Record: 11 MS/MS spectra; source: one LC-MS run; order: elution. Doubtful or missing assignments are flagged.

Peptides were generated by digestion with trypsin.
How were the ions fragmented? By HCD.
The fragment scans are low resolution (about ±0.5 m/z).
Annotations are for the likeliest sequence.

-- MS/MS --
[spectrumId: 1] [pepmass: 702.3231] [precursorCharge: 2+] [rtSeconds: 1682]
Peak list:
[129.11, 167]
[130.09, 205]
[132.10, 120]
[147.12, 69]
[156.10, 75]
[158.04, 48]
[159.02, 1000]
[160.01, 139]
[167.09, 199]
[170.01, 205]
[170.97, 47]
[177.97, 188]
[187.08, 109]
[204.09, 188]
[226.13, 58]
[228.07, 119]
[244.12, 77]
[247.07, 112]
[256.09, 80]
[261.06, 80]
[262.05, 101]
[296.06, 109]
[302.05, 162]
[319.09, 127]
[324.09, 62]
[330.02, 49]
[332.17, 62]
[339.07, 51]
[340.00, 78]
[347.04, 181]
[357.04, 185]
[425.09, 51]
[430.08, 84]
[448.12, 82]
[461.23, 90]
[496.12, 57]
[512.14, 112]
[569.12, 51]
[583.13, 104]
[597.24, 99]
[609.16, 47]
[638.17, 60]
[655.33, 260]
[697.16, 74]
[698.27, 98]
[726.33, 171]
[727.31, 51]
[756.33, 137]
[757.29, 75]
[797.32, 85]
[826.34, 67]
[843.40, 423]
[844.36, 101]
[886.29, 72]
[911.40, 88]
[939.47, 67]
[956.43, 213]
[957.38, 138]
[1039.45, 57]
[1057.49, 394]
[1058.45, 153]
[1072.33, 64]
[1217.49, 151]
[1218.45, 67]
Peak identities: 147.12 [y1], 261.06 [y2], 332.17 [y3], 461.23 [y4], 655.33 [y5], 756.33 [y6], 843.40 [y7], 956.43 [y8], 1057.49 [y9], 1217.49 [y10], 609.16 [y10++], 347.04 [b2], 448.12 [b3], 1072.33 [b8], 129.11 [y1-H2O], 130.09 [y1-NH3], 244.12 [y2-NH3], 638.17 [y5-NH3], 826.34 [y7-NH3], 939.47 [y8-NH3], 1039.45 [y9-H2O], 330.02 [b2-NH3], 430.08 [b3-H2O], 319.09 [a2], 757.29 [y6 isotope], 844.36 [y7 isotope], 957.38 [y8 isotope], 1058.45 [y9 isotope], 1218.45 [y10 isotope]
Candidates, best first:
1) WC[Carbamidomethyl]TISTH[Carbamidomethyl]EANK - moderate
2) WC[Carbamidomethyl]TISTHE[Carbamidomethyl]ANK - very weak
The fragments leave the site open.
Neutral mass: 1402.632 Da

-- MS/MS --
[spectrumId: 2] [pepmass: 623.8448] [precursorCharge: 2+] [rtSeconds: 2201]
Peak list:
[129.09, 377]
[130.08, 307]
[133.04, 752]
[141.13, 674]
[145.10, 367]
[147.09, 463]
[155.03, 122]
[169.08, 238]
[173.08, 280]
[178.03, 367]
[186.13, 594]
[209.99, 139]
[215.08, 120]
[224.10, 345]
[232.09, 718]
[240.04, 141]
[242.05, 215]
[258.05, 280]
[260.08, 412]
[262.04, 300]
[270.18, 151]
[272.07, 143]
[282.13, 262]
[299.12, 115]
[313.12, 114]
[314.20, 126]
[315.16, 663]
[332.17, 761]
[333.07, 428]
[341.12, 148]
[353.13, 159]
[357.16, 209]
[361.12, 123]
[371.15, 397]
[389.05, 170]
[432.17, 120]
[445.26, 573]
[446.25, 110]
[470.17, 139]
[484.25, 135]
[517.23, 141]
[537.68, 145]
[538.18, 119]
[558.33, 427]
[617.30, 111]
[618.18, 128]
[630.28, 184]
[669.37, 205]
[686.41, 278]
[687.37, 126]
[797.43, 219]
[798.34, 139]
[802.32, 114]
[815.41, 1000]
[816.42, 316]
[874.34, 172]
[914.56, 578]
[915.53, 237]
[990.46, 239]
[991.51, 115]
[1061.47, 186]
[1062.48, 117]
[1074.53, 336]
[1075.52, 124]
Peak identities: 147.09 [y1], 332.17 [y2], 445.26 [y3], 558.33 [y4], 686.41 [y5], 815.41 [y6], 914.56 [y7], 1074.53 [y8], 537.68 [y8++], 173.08 [b2], 432.17 [b4], 802.32 [b7], 129.09 [y1-H2O], 314.20 [y2-H2O], 669.37 [y5-NH3], 797.43 [y6-H2O], 155.03 [b2-H2O], 145.10 [a2], 315.16 [b3-H2O or y2-NH3], 446.25 [y3 isotope], 687.37 [y5 isotope], 798.34 [y6-H2O isotope], 816.42 [y6 isotope], 915.53 [y7 isotope], 1075.52 [y8 isotope]
Candidates, best first:
1) ATC[Carbamidomethyl]VEQILK[Carbamidomethyl]K - strong
Calculated monoisotopic mass: 1245.6751 Da | Cleavages seen: 8 of 9 | Neutral mass: 1245.675 Da

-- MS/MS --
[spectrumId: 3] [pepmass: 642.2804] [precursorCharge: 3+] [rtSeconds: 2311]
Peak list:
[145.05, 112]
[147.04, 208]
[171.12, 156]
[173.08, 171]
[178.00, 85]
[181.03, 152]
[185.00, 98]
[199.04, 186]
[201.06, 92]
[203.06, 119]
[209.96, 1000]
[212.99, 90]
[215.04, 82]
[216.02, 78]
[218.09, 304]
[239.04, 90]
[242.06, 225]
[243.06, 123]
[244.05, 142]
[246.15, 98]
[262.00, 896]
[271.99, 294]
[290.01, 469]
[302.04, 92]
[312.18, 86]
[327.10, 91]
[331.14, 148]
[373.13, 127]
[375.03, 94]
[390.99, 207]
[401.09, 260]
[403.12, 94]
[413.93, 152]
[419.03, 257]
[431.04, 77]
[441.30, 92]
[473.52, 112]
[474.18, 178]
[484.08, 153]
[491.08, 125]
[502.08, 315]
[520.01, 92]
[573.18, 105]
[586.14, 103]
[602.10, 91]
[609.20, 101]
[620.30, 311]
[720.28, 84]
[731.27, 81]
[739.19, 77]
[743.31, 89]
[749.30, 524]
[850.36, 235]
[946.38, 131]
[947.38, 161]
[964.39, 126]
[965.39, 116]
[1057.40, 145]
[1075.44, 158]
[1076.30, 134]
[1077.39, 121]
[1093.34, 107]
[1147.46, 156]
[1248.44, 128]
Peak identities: 147.04 [y1], 218.09 [y2], 331.14 [y3], 491.08 [y4], 246.15 [y4++], 620.30 [y5], 749.30 [y6], 850.36 [y7], 964.39 [y8], 1093.34 [y9], 242.06 [b3], 201.06 [y2-NH3], 731.27 [y6-H2O], 946.38 [y8-H2O], 947.38 [y8-NH3], 1147.46 [y10-NH3], 743.31 [b7-H2O], 1057.40 [b10-H2O], 1075.44 [b10 or y9-H2O]
Candidates, best first:
1) GAIEC[Carbamidomethyl]ETAENTEEC[Carbamidomethyl]IAK - very strong
Calculated monoisotopic mass: 1923.8190 Da | Cleavages seen: 10 of 16 | Neutral mass: 1923.819 Da

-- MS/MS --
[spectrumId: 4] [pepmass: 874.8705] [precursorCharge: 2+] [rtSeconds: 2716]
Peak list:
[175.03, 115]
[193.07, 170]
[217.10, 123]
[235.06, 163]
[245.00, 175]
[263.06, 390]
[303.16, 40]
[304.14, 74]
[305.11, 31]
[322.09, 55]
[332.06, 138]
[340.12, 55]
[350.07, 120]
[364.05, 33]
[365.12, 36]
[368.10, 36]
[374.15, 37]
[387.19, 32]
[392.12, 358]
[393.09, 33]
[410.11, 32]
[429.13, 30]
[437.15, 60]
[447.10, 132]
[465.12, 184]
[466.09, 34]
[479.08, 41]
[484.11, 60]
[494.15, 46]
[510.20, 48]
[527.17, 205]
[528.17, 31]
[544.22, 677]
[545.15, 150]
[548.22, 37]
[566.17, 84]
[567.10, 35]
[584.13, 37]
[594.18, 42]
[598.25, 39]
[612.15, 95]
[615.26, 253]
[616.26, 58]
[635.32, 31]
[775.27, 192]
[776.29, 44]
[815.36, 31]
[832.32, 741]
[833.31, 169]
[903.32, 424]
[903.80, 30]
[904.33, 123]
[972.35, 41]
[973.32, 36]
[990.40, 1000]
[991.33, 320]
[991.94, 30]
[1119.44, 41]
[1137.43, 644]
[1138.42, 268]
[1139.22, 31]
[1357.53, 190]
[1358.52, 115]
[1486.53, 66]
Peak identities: nothing assigned
Candidates, best first: unknown
Neutral mass: 1747.726 Da

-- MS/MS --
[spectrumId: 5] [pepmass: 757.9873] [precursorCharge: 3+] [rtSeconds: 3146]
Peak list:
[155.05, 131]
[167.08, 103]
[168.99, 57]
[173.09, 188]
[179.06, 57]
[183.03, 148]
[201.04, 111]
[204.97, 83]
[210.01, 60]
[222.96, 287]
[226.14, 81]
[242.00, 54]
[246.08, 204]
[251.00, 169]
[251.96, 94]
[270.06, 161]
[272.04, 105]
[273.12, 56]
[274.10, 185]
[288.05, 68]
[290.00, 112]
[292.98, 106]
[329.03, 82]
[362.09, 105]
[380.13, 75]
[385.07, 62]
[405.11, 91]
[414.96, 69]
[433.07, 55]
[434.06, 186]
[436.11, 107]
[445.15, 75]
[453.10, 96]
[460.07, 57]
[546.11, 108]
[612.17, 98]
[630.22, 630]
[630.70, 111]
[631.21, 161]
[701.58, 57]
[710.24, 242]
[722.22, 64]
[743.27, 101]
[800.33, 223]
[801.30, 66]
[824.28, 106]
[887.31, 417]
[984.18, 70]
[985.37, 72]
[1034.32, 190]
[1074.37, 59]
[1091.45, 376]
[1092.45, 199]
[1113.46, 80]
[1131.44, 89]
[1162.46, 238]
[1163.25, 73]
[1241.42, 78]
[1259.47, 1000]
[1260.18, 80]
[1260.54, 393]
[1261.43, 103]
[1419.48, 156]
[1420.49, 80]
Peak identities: 436.11 [y3], 630.22 [y4], 743.27 [y5], 800.33 [y6], 887.31 [y7], 1034.32 [y8], 1091.45 [y9], 546.11 [y9++], 1162.46 [y10], 1259.47 [y11], 630.70 [y11++], 1419.48 [y12], 710.24 [y12++], 201.04 [b2], 288.05 [b3], 226.14 [b4++], 612.17 [y4-H2O], 1074.37 [y9-NH3], 183.03 [b2-H2O], 270.06 [b3-H2O], 433.07 [b4-H2O], 722.22 [b6-H2O], 173.09 [a2], 985.37 [a8], 801.30 [y6 isotope], 1092.45 [y9 isotope], 1420.49 [y12 isotope]
Candidates, best first:
1) EASYEC[Carbamidomethyl]LC[Carbamidomethyl]PAGFSGLH[Carbamidomethyl]C[Carbamidomethyl]EK - moderate
Neutral mass: 2270.940 Da

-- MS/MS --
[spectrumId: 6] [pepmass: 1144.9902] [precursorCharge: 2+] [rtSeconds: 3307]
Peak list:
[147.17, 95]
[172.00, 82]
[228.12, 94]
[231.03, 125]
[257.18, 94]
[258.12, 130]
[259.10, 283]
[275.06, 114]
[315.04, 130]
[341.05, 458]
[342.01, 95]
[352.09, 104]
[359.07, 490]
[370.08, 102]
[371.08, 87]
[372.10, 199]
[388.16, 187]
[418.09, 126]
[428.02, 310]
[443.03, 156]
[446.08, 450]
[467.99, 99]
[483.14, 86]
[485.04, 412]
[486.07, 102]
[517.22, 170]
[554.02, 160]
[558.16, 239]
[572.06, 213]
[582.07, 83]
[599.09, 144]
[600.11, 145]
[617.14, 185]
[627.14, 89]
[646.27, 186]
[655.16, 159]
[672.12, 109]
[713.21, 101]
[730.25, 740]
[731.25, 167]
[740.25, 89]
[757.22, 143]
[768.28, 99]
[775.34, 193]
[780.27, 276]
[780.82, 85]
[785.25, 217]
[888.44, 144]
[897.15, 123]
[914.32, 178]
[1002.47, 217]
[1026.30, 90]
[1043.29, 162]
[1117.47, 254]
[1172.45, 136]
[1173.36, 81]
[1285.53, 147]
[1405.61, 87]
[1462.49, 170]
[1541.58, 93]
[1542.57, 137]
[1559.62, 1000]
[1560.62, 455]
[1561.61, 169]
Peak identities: 147.17 [y1], 275.06 [y2], 388.16 [y3], 517.22 [y4], 646.27 [y5], 775.34 [y6], 888.44 [y7], 1002.47 [y8], 1117.47 [y9], 1405.61 [y11], 1462.49 [y12], 1559.62 [y13], 780.27 [y13++], 231.03 [b2], 359.07 [b3], 446.08 [b4], 617.14 [b6], 730.25 [b7], 1172.45 [b11], 257.18 [y2-H2O], 258.12 [y2-NH3], 370.08 [y3-H2O], 1541.58 [y13-H2O], 1542.57 [y13-NH3], 341.05 [b3-H2O], 428.02 [b4-H2O], 485.04 [b5-H2O], 599.09 [b6-H2O], 600.11 [b6-NH3], 713.21 [b7-NH3], 1026.30 [b10-H2O], 418.09 [a4], 731.25 [b7 isotope], 1173.36 [b11 isotope], 1560.62 [y13 isotope]
Candidates, best first:
1) C[Pyro-carbamidomethyl]SQSGNLPGC[Carbamidomethyl]QDNLEEELQK - moderate
Neutral mass: 2287.966 Da

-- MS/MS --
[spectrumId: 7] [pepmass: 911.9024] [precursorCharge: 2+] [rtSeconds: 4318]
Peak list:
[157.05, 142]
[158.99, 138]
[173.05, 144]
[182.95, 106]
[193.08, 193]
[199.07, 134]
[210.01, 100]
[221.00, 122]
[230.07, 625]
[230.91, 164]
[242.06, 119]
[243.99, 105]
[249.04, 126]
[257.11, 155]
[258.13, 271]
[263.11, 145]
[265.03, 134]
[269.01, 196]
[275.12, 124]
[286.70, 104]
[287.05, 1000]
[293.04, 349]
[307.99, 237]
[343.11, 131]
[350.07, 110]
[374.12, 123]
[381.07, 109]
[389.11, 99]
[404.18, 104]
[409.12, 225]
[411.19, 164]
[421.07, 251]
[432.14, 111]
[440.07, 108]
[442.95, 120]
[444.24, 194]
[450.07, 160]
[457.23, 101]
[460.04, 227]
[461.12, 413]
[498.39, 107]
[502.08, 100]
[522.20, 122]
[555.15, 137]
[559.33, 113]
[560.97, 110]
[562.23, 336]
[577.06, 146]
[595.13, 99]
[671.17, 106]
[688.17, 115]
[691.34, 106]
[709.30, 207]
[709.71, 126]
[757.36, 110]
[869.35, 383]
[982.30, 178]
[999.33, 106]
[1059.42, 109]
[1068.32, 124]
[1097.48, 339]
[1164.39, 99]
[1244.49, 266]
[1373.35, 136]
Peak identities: 275.12 [y2], 374.12 [y3], 461.12 [y4], 562.23 [y5], 709.30 [y6], 869.35 [y7], 982.30 [y8], 1097.48 [y9], 1244.49 [y10], 158.99 [b1], 230.07 [b2], 287.05 [b3], 450.07 [b4], 257.11 [y2-H2O], 691.34 [y6-H2O], 269.01 [b3-H2O], 432.14 [b4-H2O]
Candidates, best first:
1) [Carbamyl]-DAGYEFDIC[Carbamidomethyl]FTSVQK - strong
Calculated monoisotopic mass: 1821.7880 Da | Cleavages seen: 13 of 14 | Neutral mass: 1821.790 Da

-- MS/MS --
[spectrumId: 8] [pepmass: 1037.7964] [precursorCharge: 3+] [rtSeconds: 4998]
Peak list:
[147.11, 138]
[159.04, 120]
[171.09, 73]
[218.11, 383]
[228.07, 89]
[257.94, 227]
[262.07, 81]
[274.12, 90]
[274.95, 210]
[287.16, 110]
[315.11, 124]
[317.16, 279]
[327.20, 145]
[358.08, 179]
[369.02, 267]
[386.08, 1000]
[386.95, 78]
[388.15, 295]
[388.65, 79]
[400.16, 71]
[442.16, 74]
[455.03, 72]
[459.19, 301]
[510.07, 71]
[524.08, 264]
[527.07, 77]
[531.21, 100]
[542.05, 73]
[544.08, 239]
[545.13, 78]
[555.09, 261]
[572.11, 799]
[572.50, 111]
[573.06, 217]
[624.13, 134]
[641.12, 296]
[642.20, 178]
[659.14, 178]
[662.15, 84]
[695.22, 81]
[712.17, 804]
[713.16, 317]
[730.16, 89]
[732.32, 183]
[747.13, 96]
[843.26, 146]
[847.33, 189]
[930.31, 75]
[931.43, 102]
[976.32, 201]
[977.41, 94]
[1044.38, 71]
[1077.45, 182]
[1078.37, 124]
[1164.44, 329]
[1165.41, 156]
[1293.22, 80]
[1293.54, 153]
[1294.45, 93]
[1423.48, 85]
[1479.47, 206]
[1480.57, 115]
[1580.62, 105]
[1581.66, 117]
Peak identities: nothing assigned
Candidates, best first: not identified
Neutral mass: 3110.367 Da

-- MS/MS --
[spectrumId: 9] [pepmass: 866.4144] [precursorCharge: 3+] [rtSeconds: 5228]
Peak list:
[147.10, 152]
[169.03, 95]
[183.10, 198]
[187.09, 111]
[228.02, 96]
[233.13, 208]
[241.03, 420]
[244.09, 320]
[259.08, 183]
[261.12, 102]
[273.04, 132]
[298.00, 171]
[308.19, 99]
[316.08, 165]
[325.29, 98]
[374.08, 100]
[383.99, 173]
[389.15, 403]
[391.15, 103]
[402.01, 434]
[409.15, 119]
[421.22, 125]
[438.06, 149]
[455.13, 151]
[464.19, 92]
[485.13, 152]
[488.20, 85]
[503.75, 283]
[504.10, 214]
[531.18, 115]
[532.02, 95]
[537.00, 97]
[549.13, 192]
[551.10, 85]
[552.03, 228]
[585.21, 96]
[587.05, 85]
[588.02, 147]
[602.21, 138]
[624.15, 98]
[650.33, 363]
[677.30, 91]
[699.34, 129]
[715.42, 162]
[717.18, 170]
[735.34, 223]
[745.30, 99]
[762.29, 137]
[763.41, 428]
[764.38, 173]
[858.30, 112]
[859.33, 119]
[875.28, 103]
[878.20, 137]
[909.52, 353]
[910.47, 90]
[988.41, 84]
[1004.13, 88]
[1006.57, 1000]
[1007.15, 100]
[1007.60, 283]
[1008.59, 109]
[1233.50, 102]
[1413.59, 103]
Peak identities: 147.10 [y1], 244.09 [y2], 485.13 [y4], 699.34 [y6], 909.52 [y8], 1006.57 [y9], 503.75 [y9++], 273.04 [b2], 402.01 [b3], 531.18 [b4], 588.02 [b5], 717.18 [b6], 383.99 [b3-H2O], 374.08 [a3], 910.47 [y8 isotope]
Candidates, best first:
1) C[Pyro-carbamidomethyl]EEEGEC[Carbamidomethyl]PYQVNLPPLTIQLPK - moderate
Neutral mass: 2596.221 Da

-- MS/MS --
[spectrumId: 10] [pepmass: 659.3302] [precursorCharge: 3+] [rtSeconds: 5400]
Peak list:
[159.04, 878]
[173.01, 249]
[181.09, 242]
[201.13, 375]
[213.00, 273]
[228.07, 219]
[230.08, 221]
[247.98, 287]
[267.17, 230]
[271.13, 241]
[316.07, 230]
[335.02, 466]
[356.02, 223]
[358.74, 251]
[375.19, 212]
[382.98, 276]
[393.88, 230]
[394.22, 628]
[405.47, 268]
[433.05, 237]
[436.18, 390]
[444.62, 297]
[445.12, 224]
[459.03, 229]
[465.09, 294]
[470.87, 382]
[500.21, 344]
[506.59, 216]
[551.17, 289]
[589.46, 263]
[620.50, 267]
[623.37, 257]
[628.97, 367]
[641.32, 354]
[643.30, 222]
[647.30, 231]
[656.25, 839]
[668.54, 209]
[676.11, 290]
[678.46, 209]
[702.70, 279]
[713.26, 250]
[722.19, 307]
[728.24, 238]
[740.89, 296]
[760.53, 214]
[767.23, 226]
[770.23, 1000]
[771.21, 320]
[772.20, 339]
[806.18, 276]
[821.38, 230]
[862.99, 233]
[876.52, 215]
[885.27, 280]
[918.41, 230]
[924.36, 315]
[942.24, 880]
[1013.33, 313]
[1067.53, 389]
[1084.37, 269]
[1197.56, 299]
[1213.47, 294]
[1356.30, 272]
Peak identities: 335.02 [y2], 436.18 [y3], 656.25 [y5], 713.26 [y6], 770.23 [y7], 885.27 [y8], 942.24 [y9], 1013.33 [y10], 1084.37 [y11], 1197.56 [y12], 678.46 [y14++], 394.22 [b3], 620.50 [b5], 821.38 [b17++], 760.53 [b7-H2O], 771.21 [y7 isotope]
Candidates, best first:
1) VFFLLSALAAGDGGGYTC[Carbamidomethyl]R via the M+1 peak - very strong
Calculated monoisotopic mass: 1973.9669 Da | Cleavages seen: 12 of 18 | Neutral mass: 1974.969 Da (M+1 peak)

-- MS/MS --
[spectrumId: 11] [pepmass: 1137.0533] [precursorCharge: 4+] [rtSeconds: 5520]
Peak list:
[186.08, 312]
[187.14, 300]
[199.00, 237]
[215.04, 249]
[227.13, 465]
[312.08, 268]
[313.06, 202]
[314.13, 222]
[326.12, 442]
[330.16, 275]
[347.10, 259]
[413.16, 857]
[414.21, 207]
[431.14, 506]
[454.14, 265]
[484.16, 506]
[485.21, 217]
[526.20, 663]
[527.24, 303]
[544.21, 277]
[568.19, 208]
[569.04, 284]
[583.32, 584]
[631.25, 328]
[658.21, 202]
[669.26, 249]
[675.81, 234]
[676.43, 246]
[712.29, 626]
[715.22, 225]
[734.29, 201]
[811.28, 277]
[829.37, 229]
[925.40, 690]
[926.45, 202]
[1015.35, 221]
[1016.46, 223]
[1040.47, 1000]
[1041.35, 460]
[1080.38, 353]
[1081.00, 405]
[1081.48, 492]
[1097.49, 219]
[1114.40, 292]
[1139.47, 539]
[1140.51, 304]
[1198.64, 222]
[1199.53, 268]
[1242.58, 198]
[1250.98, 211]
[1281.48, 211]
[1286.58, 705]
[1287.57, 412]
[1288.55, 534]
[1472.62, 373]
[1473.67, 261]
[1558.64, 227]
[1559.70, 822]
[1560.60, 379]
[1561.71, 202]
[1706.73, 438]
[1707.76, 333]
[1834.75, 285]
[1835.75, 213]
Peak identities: 347.10 [y3], 484.16 [y4], 583.32 [y5], 712.29 [y6], 811.28 [y7], 925.40 [y8], 1040.47 [y9], 1139.47 [y10], 1286.58 [y11], 1472.62 [y12], 1559.70 [y13], 1706.73 [y14], 1834.75 [y15], 1080.38 [y18++], 1288.55 [y22++], 330.16 [b3], 431.14 [b4], 544.21 [b5], 631.25 [b6], 1198.64 [b11], 1558.64 [b14], 829.37 [b15++], 1242.58 [b23++], 199.00 [b2-H2O], 312.08 [b3-H2O], 413.16 [b4-H2O], 526.20 [b5-H2O], 1081.48 [b10-H2O], 1250.98 [y21-NH3++ or y21-H2O++], 414.21 [b4-H2O isotope], 485.21 [y4 isotope], 527.24 [b5-H2O isotope], 926.45 [y8 isotope], 1041.35 [y9 isotope], 1140.51 [y10 isotope], 1287.57 [y11 isotope], 1473.67 [y12 isotope], 1560.60 [y13 isotope], 1707.76 [y14 isotope], 1835.75 [y15 isotope]
Candidates, best first:
1) DTLTISGKPE[Carbamidomethyl]VTC[Carbamidomethyl]VVVDVGQDDPEVQFSWFVDNVEVHTAR - weak
2) DTLTISGK[Carbamidomethyl]PEVTC[Carbamidomethyl]VVVDVGQDDPEVQFSWFVDNVEVHTAR - very weak
The fragments leave the site open.
Neutral mass: 4544.184 Da